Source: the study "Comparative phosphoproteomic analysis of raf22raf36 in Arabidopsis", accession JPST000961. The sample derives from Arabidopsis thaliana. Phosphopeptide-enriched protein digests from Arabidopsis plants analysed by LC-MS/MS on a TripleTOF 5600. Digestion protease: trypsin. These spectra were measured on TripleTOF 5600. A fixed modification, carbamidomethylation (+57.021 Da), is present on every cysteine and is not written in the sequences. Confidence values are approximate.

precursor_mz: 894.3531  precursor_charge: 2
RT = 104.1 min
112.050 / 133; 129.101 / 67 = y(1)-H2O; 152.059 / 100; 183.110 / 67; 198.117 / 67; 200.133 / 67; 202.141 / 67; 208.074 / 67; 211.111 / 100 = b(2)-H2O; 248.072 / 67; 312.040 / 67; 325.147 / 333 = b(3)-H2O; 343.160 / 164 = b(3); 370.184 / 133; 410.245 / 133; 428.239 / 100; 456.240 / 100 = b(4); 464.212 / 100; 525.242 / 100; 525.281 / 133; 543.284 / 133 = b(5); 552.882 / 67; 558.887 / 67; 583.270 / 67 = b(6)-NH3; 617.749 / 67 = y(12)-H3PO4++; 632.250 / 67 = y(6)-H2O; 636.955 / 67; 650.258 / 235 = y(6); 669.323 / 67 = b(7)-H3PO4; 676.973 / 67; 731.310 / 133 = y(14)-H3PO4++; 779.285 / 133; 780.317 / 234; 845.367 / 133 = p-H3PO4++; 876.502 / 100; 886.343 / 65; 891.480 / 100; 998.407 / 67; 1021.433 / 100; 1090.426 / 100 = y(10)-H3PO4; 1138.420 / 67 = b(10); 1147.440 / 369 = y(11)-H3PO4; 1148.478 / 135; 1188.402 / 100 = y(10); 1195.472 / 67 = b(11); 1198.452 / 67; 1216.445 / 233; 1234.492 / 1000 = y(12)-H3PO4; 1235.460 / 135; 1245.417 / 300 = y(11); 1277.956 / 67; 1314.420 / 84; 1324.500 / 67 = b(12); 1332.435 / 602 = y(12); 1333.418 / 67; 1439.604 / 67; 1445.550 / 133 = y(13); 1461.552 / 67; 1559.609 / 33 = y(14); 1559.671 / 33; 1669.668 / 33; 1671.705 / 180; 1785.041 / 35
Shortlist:
#1 EVNISGS[Phospho]QNEGEDDSK: toss-up
#2 EVNISGSQNEGEDDS[Phospho]K: toss-up